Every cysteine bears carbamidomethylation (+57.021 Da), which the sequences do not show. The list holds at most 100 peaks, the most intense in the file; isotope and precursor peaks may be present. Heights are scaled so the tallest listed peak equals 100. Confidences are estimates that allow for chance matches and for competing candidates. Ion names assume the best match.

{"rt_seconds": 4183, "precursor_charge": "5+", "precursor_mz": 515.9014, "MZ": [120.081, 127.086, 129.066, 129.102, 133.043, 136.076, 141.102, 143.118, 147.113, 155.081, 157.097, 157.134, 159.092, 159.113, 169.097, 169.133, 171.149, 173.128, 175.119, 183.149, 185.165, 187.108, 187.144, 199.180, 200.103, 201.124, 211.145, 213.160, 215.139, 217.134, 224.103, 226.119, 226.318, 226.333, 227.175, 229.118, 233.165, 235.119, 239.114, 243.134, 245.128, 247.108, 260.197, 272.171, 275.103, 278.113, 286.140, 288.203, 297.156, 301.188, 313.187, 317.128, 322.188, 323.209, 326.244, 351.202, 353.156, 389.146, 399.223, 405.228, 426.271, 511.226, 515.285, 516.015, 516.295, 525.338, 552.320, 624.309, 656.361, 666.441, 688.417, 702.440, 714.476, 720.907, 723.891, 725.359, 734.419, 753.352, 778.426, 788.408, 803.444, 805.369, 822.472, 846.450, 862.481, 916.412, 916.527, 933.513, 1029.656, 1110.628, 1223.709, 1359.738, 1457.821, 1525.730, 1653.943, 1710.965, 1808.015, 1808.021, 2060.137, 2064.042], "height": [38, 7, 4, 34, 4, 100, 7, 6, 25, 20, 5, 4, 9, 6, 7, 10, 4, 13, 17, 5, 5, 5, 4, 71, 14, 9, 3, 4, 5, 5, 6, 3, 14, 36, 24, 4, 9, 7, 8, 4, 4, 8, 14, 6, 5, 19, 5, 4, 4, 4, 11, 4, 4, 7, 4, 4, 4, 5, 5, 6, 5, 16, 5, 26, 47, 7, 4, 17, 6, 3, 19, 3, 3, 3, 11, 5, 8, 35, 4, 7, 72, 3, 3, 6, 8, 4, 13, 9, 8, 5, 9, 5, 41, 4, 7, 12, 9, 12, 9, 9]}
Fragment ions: y1-H2O 129.102, y1 147.113, y3++ 187.144, b2 200.103, y2 260.197, b3 313.187, b4 426.271, b5 525.338, y5 666.441, y12-NH3++ 720.907, y9 1110.628, y10 1223.709, y12 1457.821, y14 1653.943, y15 1710.965, y16 1808.021
Peptide candidates:
  AQLLVVGSPGPVPHLELSDRHLLK	99%
Modifications: none
Calculated mass: 2574.4646 Da
Cleavages seen: 14 of 23
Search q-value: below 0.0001
Observed mass: 2574.471 Da
Stretches of unproven order: A1-Q2, V6-S8, P11-V12, P13-H14, E16-D19, R20-H21
Apparently also in the isolation window: IIDGLLVMR (2+), giving y1 175.119, b2 227.175, b4 399.223, y3 405.228, y6 688.417, y7 803.444, y8 916.527

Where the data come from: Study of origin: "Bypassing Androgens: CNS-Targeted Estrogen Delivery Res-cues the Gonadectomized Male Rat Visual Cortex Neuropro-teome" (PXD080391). Sample species: Rattus norvegicus. Sample details: strain: Brown Norway; material: visual cortex; treatment: orchiectomy. Peptides were generated by digestion with trypsin. MS instrument: Orbitrap Exploris 480.